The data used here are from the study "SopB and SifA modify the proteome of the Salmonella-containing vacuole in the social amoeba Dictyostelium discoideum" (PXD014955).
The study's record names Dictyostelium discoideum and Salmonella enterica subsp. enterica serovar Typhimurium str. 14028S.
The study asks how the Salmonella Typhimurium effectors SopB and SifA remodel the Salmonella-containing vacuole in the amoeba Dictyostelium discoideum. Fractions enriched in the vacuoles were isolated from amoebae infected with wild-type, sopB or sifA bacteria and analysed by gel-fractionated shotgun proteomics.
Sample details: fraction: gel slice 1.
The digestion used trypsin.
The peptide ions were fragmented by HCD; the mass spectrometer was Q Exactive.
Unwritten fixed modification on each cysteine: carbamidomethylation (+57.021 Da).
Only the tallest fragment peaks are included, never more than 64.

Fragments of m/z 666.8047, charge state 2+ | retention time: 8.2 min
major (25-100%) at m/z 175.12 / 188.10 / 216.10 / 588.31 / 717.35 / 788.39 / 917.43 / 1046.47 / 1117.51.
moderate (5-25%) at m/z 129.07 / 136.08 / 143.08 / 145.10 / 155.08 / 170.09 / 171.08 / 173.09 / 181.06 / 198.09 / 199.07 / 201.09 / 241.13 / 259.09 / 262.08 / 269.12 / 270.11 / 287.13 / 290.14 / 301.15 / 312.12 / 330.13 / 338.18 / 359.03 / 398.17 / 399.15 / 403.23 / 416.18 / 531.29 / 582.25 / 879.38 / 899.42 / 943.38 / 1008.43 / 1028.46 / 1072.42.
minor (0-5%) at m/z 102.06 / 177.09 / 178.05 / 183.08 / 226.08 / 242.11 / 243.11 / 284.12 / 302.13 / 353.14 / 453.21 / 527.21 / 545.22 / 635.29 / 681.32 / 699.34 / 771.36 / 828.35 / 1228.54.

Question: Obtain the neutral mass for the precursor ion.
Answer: A neutral mass of 1331.595 Da follows from (m/z − 1.00728) × 2.

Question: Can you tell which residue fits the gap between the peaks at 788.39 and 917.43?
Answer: Spacing 129.04 -> glutamate (E), residue mass 129.04.

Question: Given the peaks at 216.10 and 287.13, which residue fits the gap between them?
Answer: Difference 71.03, in line with alanine (A) (residue mass 71.04).

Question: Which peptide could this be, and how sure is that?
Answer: NTAEEAEGQLDR, almost certain

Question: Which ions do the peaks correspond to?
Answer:
mz,ion
102.06,imm(E)
145.10,TA-CO internal
155.08,TA-H2O internal
173.09,TA internal
175.12,y1+
183.08,AE-H2O internal
188.10,a2+
198.09,b2-H2O+
199.07,b2-NH3+
201.09,AE internal
216.10,b2+
259.09,EE internal
269.12,b3-H2O+
270.11,b3-NH3+
284.12,TAE-H2O internal
287.13,b3+
290.14,y2+
302.13,TAE internal
312.12,AEE-H2O internal
330.13,AEE internal
398.17,b4-H2O+
399.15,b4-NH3+
403.23,y3+
416.18,b4+
527.21,b5-H2O+
531.29,y4+
545.22,b5+
588.31,y5+
699.34,y6-H2O+
717.35,y6+
771.36,y7-NH3+
788.39,y7+
899.42,y8-H2O+
917.43,y8+
1028.46,y9-H2O+
1046.47,y9+
1117.51,y10+

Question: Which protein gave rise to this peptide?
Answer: Myosin-2 heavy chain (mhcA, P08799, Dictyostelium discoideum), residues 1381 to 1392.

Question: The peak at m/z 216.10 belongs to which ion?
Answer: The annotation at m/z 216.10 is b2+, which stands for the first 2 residues (NT), charge 1+.

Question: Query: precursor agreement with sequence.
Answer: The m/z calculates to 666.8049, so the error is -0.4 ppm.